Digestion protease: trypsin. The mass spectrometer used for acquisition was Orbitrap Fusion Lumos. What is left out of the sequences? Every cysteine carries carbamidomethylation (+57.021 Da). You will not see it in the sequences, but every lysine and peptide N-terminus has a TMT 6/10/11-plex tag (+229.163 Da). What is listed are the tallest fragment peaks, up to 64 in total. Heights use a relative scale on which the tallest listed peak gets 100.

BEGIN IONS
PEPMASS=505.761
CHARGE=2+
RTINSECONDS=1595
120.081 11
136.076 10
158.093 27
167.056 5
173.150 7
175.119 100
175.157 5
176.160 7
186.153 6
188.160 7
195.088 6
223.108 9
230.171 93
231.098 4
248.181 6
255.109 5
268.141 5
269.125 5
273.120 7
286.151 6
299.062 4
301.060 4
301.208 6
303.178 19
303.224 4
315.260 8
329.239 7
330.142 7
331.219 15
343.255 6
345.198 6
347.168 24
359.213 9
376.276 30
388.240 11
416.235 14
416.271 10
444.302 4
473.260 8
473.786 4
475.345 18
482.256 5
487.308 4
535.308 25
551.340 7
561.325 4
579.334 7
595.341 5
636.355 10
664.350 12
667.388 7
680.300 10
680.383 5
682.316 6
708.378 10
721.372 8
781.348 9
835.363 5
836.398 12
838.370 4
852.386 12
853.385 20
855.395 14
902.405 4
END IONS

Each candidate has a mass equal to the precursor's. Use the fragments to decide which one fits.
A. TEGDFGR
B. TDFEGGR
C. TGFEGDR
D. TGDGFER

C, TGFEGDR. How many b and y ions does each candidate match? 4 for A, 4 for B, 9 for C and 5 for D.

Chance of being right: 99%
Fragment matches:
m/z 175.119: y(1)
m/z 230.171: whole tag
m/z 158.093: y(1)-17
m/z 535.308: b(3)
m/z 347.168: y(3)
m/z 331.219: b(1)
m/z 664.350: b(4)
m/z 836.398: b(6)
m/z 388.240: b(2)
m/z 120.081: imm. F
m/z 636.355: a(4)
m/z 680.300: y(6)
m/z 721.372: b(5)
m/z 330.142: y(3)-17
m/z 273.120: y(2)-17
m/z 303.224: a(1)